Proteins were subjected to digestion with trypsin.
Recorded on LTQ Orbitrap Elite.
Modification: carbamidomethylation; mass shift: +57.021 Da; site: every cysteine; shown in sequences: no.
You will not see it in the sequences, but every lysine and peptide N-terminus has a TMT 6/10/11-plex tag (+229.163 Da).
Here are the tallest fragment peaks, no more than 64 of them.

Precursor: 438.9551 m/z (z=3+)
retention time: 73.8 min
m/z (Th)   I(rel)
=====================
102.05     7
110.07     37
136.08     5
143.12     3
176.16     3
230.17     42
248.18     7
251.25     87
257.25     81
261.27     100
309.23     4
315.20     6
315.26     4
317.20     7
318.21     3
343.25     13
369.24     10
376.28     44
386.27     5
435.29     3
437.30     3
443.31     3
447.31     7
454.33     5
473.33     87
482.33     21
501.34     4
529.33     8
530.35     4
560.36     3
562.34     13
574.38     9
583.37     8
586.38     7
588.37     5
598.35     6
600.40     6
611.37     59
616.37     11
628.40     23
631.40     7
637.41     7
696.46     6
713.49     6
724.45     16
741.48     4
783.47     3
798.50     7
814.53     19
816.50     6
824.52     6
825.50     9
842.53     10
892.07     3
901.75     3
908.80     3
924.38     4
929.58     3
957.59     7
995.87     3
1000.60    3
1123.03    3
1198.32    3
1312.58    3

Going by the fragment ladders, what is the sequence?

With m/z 438.9551 and charge 3+, the precursor has a neutral mass of 1313.843 Da.

y-ion ladder, read starting at the C-terminus, from H2O plus a proton (19.018):
y1 376.28: +357.26 = K(+229.16)
y2 473.33: +97.05 = P
y3 574.38: +101.05 = T
y5 816.50: +242.12 = a gap that may be E + L/I, or N + Q (this step gives no order)
y6 929.58: +113.08 = L/I
Remainder from the last y ion to MH+: 385.27 = R with the terminal +229.16

In the b series, reading runs from the N-terminus and begins at a proton (1.007):
b1 386.27: +385.26 = R with the terminal +229.16
b3 628.40: +242.13 = a gap that may be E + L/I (this step gives no order)
b4 741.48: +113.08 = L/I
b5 842.53: +101.05 = T
From the last b ion up to MH+ less water: 454.31 = a gap that may be K(+229.16) + P (this step gives no order)

Across the two ladders, b 628.40 to the complement of y 816.50: 129.04 = E

The matched sequence, RIEITPK, has a theoretical mass of 1313.844 Da. The mass differences alone cannot distinguish L from I.

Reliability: 99%
Assignments: Imm-E 102.05, cleaved tag 230.17, y(1) 376.28, b(1) 386.27, y(2) 473.33, b(2)-NH3 482.33, y(3) 574.38, a(3) 600.40, b(3)-NH3 611.37, b(3) 628.40, a(4) 713.49, b(4)-NH3 724.45, b(4) 741.48, y(5)-H2O 798.50, a(5) 814.53, y(5) 816.50, b(5)-H2O 824.52, b(5)-NH3 825.50, b(5) 842.53, y(6) 929.58